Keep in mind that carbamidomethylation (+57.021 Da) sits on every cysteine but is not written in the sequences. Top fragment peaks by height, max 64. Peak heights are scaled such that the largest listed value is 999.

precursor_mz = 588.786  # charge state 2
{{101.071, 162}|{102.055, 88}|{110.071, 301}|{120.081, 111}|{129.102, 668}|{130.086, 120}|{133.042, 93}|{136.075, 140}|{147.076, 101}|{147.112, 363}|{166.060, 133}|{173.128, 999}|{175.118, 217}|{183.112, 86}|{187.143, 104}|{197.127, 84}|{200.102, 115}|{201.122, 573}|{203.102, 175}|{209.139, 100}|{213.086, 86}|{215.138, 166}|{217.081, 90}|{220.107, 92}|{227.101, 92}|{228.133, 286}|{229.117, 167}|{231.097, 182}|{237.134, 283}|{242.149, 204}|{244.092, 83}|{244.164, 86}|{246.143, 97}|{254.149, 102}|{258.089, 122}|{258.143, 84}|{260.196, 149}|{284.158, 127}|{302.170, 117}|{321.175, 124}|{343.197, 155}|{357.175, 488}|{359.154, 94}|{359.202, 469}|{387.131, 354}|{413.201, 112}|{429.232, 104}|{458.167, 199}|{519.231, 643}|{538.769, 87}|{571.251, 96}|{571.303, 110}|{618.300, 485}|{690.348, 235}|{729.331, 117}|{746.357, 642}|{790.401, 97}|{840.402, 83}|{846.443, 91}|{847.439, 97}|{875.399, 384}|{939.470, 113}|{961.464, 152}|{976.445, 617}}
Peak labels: 175.12: y1, 359.20: y3, 519.23: y4, 618.30: y5, 746.36: y6, 875.40: y7, 976.45: y8, 201.12: b2, 302.17: b3, 729.33: y6-NH3, 183.11: b2-H2O, 284.16: b3-H2O, 413.20: b4-H2O, 173.13: a2, 187.14: internal LT-CO, 197.13: internal LT-H2O, 203.10: internal TE-CO, 213.09: internal TE-H2O, 215.14: internal LT, 228.13: internal QV, 231.10: internal TE, 258.09: internal CP, 357.18: internal EQV, 359.15: internal TEQ, 101.07: imm. Q, 102.06: imm. E, 133.04: imm. C(cam)
Peptide: SLTEQVCPSR - 99%
Monoisotopic mass: 1175.5605 Da | Cleavages seen: 7 of 9 | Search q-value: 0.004

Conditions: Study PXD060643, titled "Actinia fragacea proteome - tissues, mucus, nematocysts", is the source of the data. Source species: Actinia fragacea. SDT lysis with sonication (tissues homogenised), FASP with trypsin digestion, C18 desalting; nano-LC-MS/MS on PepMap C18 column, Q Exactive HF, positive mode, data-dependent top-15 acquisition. Recorded for this sample: extract: SDT buffer protein extract, trypsin digest. The proteins underwent trypsin digestion. Acquisition was done on Q Exactive HF.